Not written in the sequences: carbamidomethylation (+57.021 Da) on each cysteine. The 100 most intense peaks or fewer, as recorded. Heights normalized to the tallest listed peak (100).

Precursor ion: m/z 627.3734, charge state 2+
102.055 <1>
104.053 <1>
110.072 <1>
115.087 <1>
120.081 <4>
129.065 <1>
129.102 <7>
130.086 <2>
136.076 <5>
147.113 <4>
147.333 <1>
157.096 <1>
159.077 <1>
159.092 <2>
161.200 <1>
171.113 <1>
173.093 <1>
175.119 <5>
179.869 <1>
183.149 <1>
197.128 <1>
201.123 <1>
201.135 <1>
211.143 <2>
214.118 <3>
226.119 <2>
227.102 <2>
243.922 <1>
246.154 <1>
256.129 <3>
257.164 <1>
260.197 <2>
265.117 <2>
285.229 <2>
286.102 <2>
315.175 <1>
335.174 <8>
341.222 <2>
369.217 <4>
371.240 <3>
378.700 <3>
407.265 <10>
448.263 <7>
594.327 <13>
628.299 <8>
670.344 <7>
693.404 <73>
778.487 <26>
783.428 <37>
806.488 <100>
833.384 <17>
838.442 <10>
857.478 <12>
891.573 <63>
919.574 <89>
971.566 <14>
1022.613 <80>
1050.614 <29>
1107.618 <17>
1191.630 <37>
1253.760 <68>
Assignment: (+27.99)-ALRPGAVILMGK
Estimated probability: 0.30
Other contenders: n/a
Neutral mass: 1252.732 Da
Ions assigned:
806.488: b8
919.574: b9
1022.613: a10
693.404: b7
891.573: a9
1050.614: b10
335.174: y3
448.263: y4
129.102: y1-H2O
147.113: y1
130.086: y1-NH3
226.119: internal PGA
104.053: imm. M
171.113: internal AV
129.065: internal GA

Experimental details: The sample analysed here came from Chlamydomonas reinhardtii. The digestion used trypsin. For these measurements the instrument was Q Exactive HF.